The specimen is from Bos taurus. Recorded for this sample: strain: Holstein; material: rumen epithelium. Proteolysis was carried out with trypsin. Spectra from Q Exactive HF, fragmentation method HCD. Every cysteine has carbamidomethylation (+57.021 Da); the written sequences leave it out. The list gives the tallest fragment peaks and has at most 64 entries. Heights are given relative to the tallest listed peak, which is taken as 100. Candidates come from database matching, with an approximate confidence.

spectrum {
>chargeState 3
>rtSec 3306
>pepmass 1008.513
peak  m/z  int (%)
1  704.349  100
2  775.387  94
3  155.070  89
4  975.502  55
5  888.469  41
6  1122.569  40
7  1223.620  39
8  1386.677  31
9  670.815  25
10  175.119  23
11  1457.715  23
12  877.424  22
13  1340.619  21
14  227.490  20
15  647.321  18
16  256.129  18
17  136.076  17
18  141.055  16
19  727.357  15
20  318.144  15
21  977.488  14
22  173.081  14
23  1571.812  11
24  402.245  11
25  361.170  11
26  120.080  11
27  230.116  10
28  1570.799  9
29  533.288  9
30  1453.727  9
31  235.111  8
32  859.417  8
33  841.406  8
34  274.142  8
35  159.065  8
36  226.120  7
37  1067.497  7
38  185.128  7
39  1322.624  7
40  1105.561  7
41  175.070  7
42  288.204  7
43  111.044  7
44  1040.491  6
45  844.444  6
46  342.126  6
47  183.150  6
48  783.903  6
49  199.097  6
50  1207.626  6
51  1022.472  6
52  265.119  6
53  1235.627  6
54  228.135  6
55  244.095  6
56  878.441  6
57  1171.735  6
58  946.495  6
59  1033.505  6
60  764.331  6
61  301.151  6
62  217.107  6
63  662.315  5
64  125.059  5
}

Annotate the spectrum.
175.119: y1 +R
288.204: y2 +I
402.245: y3 +N
533.288: y4 +M
647.321: y5 +N
704.349: y6 +G
775.387: y7 +A
888.469: y8 +L
975.502: y9 +S
1122.569: y10 +F
1223.620: y11 +T
1386.677: y12 +Y
1457.715: y13 +A
1570.799: y14 +L
175.070: b2 +SS
274.142: b3 +V
361.170: b4 +S
764.331: b8
877.424: b9 +L
1040.491: b10 +Y
1340.619: b13 +TQA
1453.727: b14 +L
256.129: b3-H2O
859.417: b9-H2O
1022.472: b10-H2O
1322.624: b13-H2O
185.128: int(AL)
228.135: int(NL)
265.119: int(YT)
301.151: int(TQA)
120.080: immonium F
136.076: immonium Y
1571.812: y14 13C

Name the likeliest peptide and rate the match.
SSVSSTTNLYTQALLAYTFSLAGNMNIR, probability 99%

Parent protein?
Alpha-2-macroglobulin like 1 (A2ML1, F1MB32), residues 1130 to 1157.